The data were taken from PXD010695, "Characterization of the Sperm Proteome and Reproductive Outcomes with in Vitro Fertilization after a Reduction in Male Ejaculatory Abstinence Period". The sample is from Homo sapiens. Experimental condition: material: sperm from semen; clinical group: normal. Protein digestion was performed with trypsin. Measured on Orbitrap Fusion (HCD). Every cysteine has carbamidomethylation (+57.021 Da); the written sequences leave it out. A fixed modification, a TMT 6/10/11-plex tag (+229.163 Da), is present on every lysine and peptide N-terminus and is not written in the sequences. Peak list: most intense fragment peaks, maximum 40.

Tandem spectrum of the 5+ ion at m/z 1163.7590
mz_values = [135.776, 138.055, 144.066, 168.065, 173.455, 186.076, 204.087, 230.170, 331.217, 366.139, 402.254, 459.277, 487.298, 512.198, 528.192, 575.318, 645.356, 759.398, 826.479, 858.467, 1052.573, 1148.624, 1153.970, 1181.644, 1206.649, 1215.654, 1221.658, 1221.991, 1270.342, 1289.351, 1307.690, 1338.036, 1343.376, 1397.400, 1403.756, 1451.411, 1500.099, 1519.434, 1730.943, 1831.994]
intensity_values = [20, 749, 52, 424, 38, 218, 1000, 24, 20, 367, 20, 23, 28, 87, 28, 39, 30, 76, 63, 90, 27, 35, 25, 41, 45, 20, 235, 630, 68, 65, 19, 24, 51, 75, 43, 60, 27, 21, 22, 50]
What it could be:
1) TAGWNVPIGTLRPFLNWTGPPEPIEAAVAR with an N-glycan of about 2353 Da, composition not settled, taking the precursor as the M+2 isotope peak - high
Neutral mass: 5813.759 Da
Fragment annotation: 204.087: ox HexNAc; 138.055: ox HexNAc fragment; 1221.991: Y1^3 13C; 168.065: ox HexNAc-2H2O; 366.139: ox HexHexNAc; 1221.658: Y1^3; 186.076: ox HexNAc-H2O; 858.467: b6; 759.398: b5; 1289.351: Y2^3; 826.479: y8; 1451.411: Y5^3; 144.066: ox HexNAc fragment; 1343.376: Y3^3; 1831.994: Y1^2; 1206.649: y12; 575.318: y11^2; 645.356: b4; 528.192: ox Hex2HexNAc; 487.298: y5; 1052.573: y10; 1153.970: Y0^3; 230.170: tag ion; 459.277: b3; 331.217: b1; 402.254: b2; 1307.690: y13